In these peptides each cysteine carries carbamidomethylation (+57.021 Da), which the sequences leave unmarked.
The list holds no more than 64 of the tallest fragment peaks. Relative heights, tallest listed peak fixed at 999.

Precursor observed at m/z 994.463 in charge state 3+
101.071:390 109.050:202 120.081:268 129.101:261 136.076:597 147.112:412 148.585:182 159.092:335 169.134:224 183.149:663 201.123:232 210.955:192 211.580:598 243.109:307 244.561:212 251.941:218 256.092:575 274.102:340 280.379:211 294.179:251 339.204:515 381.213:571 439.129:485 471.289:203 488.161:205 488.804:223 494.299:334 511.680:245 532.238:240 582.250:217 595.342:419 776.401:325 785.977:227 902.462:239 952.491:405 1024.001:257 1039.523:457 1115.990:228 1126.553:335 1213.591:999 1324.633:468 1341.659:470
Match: GSEYLCYDLSQNPIQSSSDEITLSFK
Assignment confidence: strong, 90%
Modified residues: only the fixed ones; Calculated mass: 2980.3648 Da; Residues the ladder does not order: G1-E3, Y4-N12, P13-I14, D19-I21
Interpreted peaks:
101.071 390 imm. Q
109.050 202 ?
120.081 268 imm. F
129.101 261 y1-H2O
136.076 597 imm. Y
147.112 412 y1
148.585 182 ?
159.092 335 ?
169.134 224 ?
183.149 663 ?
201.123 232 int(LS)
210.955 192 ?
211.580 598 ?
243.109 307 int(QN)
244.561 212 ?
251.941 218 ?
256.092 575 b3-H2O
274.102 340 b3
280.379 211 ?
294.179 251 y2
339.204 515 int(PIQ)
381.213 571 y3
439.129 485 int(CYD)
471.289 203 ?
488.161 205 ?
488.804 223 ?
494.299 334 y4
511.680 245 ?
532.238 240 b5-H2O
582.250 217 ?
595.342 419 y5
776.401 325 y14^2
785.977 227 ?
902.462 239 ?
952.491 405 y8
1024.001 257 ?
1039.523 457 y9
1115.990 228 ?
1126.553 335 y10
1213.591 999 y11
1324.633 468 y12-NH3
1341.659 470 y12

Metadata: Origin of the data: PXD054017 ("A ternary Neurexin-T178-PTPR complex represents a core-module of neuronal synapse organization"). Species listed for the study: Mus musculus and Rattus norvegicus. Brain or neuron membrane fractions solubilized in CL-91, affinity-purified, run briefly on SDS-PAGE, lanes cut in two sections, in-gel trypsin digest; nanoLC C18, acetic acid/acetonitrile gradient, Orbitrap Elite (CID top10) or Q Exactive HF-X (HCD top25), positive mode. The protein sample was treated with trypsin for digestion.